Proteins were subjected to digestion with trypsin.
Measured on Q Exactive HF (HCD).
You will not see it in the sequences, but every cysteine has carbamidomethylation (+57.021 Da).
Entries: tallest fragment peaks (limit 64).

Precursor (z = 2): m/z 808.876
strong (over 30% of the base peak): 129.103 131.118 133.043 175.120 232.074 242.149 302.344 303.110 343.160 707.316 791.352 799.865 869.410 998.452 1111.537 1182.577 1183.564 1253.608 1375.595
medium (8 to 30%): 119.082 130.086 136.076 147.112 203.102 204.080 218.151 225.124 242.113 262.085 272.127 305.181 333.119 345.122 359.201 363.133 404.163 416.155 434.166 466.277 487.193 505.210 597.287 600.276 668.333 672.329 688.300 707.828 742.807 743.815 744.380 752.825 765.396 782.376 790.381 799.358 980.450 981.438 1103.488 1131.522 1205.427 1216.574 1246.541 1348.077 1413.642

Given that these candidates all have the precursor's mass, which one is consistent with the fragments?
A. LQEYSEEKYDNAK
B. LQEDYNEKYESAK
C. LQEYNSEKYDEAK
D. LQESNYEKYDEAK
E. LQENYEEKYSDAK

The answer is B.

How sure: secure
Fragment assignments:
129.10,y1-18
130.09,y1-17
136.08,Imm-Y
147.11,y1
218.15,y2
225.12,b2-17
242.15,b2
305.18,y3
597.29,y5
688.30,y11^2+
743.82,y12-17^2+
799.87,p-18^2+
1131.52,y9
1246.54,y10
1375.60,y11
Probable second peptide in the scan: TTCAALESNSDYKR (2+, m/z 808.37): y1 175.12, b2 203.10, b3 363.13, b4 434.17, y3 466.28, y5 668.33, y6 782.38, y7 869.41, y8 998.45, y9 1111.54, y10 1182.58, y11 1253.61, y12 1413.64